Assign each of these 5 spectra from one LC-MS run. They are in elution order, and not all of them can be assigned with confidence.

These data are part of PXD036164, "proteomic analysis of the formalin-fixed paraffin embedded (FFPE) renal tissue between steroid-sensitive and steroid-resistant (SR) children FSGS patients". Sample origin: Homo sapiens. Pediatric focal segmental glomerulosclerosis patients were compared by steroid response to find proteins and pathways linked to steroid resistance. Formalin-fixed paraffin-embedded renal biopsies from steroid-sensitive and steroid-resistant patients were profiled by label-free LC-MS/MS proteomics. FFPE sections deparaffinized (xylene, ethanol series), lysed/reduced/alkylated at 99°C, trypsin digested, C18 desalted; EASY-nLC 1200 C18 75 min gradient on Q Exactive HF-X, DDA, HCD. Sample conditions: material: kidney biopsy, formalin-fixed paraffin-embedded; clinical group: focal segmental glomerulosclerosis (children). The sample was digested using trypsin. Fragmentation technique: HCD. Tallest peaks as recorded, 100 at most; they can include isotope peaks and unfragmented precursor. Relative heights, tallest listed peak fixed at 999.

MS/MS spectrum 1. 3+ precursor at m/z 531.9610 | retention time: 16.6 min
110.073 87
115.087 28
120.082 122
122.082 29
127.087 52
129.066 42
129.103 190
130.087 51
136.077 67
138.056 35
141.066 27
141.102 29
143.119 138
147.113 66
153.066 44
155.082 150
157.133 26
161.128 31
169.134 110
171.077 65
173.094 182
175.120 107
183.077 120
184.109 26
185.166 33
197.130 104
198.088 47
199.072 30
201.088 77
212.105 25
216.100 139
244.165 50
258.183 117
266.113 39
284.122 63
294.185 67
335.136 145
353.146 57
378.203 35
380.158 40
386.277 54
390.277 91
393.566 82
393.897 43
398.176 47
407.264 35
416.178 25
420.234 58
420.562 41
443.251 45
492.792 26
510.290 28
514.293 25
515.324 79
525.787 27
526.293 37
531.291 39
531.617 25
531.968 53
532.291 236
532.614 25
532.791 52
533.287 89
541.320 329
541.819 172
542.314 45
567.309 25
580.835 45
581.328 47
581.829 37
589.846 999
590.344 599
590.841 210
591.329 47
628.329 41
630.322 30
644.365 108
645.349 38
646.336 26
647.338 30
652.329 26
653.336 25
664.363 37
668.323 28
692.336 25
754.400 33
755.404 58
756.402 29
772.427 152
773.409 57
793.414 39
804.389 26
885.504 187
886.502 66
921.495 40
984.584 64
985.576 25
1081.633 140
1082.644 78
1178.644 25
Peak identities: 129.103 [y1-H2O], 130.087 [y1-NH3], 147.113 [y1], 169.134 [int PV-CO], 173.094 [a2], 183.077 [b2-H2O], 184.109 [int NP-CO], 197.130 [int PV], 198.088 [int TN-H2O], 201.088 [b2], 212.105 [int NP], 216.100 [int TN], 244.165 [y2], 284.122 [b3-H2O], 294.185 [int PPV], 378.203 [y6-NH3(2+)], 386.277 [y3], 398.176 [b4-H2O], 416.178 [b4], 443.251 [y7(2+)], 492.792 [y8(2+)], 515.324 [y4], 541.320 [y9(2+)], 541.819 [y9(2+) 13C], 580.835 [y10-H2O(2+)], 581.328 [y10-NH3(2+)], 581.829 [y10-NH3(2+) 13C], 589.846 [y10(2+)], 590.344 [y10(2+) 13C], 590.841 [y10(2+) 13C2], 644.365 [y5], 692.336 [b7-NH3], 754.400 [y6-H2O], 755.404 [y6-NH3], 756.402 [y6-NH3 13C], 772.427 [y6], 885.504 [y7], 886.502 [y7 13C], 984.584 [y8], 1081.633 [y9], 1082.644 [y9 13C]
Call: EATNPPVIQEEK(me)PK 85%

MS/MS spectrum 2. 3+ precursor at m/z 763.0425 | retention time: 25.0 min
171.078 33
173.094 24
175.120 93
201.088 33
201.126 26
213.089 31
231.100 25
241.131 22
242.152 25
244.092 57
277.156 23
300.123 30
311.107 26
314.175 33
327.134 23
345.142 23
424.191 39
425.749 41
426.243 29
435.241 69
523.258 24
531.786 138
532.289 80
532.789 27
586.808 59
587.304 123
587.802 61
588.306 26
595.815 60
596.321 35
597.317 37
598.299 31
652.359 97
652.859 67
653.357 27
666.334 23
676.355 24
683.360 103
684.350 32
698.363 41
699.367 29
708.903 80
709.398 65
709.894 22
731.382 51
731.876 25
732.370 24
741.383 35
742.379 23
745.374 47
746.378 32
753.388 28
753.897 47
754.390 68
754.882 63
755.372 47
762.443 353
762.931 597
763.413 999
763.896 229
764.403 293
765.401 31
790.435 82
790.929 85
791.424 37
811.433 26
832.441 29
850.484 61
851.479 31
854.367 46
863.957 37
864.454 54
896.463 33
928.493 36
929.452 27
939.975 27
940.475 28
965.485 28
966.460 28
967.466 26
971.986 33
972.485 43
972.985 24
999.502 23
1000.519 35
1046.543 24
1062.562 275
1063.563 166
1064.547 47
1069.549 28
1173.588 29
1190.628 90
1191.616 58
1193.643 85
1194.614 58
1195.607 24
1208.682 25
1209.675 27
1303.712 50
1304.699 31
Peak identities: 175.120 [y1], 244.092 [b3], 300.123 [int PDS], 327.134 [b4-H2O], 345.142 [b4], 424.191 [int M(ox)YL], 425.749 [y7(2+)], 435.241 [y3], 531.786 [y9(2+)], 532.289 [y9(2+) 13C], 532.789 [y9(2+) 13C2], 586.808 [y10-H2O(2+)], 587.304 [y10-NH3(2+)], 587.802 [y10-NH3(2+) 13C], 588.306 [y10-NH3(2+) 13C2], 595.815 [y10(2+)], 596.321 [y10(2+) 13C], 652.359 [y11(2+)], 652.859 [y11(2+) 13C], 653.357 [y11(2+) 13C2], 708.903 [y12(2+)], 709.398 [y12(2+) 13C], 709.894 [y12(2+) 13C2], 790.435 [y13(2+)], 790.929 [y13(2+) 13C], 791.424 [y13(2+) 13C2], 850.484 [y7], 863.957 [y14(2+)], 864.454 [y14(2+) 13C], 966.460 [b18-H2O(2+)], 971.986 [y16(2+)], 972.485 [y16(2+) 13C], 972.985 [y16(2+) 13C2], 1062.562 [y9], 1063.563 [y9 13C], 1173.588 [y10-NH3], 1190.628 [y10], 1303.712 [y11]
Call: GGETSEM(ox)YLIQPDSSVK(me)PYR 85%

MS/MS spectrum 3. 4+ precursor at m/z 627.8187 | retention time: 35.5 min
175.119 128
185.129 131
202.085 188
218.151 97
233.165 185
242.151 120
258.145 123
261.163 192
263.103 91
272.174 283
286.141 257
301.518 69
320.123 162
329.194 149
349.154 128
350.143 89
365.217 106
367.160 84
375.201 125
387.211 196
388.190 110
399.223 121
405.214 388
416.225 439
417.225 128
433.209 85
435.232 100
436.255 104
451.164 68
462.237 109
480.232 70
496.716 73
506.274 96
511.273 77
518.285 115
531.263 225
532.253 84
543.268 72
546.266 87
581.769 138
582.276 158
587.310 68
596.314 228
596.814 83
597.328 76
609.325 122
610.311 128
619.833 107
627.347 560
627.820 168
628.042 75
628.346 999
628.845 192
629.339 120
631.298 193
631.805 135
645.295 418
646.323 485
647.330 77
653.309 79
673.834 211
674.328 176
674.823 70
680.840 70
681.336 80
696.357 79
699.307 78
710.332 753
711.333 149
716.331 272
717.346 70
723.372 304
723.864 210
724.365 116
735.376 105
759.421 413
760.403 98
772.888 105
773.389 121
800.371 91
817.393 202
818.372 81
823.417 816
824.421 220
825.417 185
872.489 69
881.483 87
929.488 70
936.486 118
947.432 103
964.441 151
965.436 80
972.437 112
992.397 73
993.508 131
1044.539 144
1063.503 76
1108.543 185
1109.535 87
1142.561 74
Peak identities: 175.119 [y1], 185.129 [b2], 242.151 [b3], 258.145 [int GIS], 272.174 [y2], 329.194 [y3], 399.223 [int AEVV], 416.225 [y4], 417.225 [y4 13C], 531.263 [y5], 532.253 [y10(2+)], 645.295 [y6], 646.323 [y12(2+)], 673.834 [b12(2+)], 699.307 [y7-NH3], 716.331 [y7], 723.372 [b13(2+)], 772.888 [b14(2+)], 773.389 [b14(2+) 13C], 817.393 [y8], 947.432 [y9-NH3], 964.441 [y9], 965.436 [y9 13C], 1063.503 [y10]
Call: ALGISPFHEH(cam)AEVVFTANDSGPR 35%; else ALGISPFH(cam)EHAEVVFTANDSGPR 25%

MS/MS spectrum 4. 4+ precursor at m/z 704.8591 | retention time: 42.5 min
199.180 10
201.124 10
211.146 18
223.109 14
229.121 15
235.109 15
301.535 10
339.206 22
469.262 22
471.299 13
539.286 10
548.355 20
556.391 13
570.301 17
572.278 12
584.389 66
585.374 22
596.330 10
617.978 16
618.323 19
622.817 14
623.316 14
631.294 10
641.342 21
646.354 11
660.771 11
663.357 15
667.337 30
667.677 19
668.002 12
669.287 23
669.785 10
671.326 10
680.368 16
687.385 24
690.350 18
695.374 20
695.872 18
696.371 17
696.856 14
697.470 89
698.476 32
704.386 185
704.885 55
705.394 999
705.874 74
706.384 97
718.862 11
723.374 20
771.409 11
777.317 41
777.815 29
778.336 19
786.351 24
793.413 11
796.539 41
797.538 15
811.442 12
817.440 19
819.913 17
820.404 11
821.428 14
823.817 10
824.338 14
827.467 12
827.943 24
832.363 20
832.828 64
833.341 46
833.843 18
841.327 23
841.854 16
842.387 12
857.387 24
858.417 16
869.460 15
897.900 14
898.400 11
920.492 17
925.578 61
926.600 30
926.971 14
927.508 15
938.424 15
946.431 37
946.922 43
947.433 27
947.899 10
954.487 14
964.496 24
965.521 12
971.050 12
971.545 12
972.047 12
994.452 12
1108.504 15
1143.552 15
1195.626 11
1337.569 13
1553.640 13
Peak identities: 339.206 [int PIQ], 469.262 [y3], 471.299 [b5], 556.391 [a6], 584.389 [b6], 631.294 [y17(3+)], 660.771 [y12-NH3(2+)], 669.287 [y12(2+)], 669.785 [y12(2+) 13C], 697.470 [b7], 698.476 [b7 13C], 777.317 [y14(2+)], 777.815 [y14(2+) 13C], 786.351 [y6], 796.539 [b8], 797.538 [b8 13C], 857.387 [y7], 858.417 [y24(3+)], 897.900 [y16(2+)], 898.400 [y16(2+) 13C], 925.578 [b9], 946.431 [y17(2+)], 994.452 [y8], 1108.504 [y20-NH3(2+)], 1337.569 [y12], 1553.640 [y14]
Call: K(me)TVAGIIVEPIQSEGGDNHASDDFFR 80%

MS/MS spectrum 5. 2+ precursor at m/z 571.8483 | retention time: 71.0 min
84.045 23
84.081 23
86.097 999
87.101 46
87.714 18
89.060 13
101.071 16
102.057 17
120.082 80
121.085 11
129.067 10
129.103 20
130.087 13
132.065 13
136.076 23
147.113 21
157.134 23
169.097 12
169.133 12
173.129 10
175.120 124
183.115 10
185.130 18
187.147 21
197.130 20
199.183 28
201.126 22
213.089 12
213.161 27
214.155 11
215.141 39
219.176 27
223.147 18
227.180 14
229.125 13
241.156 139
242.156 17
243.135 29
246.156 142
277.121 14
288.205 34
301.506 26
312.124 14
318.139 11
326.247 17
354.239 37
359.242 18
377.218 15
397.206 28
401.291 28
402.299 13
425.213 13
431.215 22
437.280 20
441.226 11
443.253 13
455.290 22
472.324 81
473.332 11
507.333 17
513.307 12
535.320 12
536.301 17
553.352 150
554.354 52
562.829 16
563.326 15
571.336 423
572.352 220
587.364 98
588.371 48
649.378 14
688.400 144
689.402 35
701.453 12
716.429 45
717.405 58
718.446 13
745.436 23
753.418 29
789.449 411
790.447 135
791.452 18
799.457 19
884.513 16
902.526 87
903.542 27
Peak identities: 86.097 [L/I immonium], 87.101 [L/I immonium 13C], 157.134 [int LA-CO], 175.120 [y1], 185.130 [int LA], 197.130 [int IT-H2O], 213.161 [a2], 215.141 [int IT], 223.147 [b2-H2O], 241.156 [b2], 246.156 [y2], 326.247 [a3], 354.239 [b3], 359.242 [y3], 431.215 [int ITTD], 437.280 [b4-H2O], 443.253 [y8-NH3(2+)], 455.290 [b4], 472.324 [y4], 473.332 [y4 13C], 562.829 [prec-H2O(2+)], 563.326 [prec-H2O(2+) 13C], 688.400 [y6], 689.402 [y6 13C], 789.449 [y7], 790.447 [y7 13C], 791.452 [y7 13C2], 884.513 [y8-H2O], 902.526 [y8]
Call: (fo)-VLITTDLLAR 85%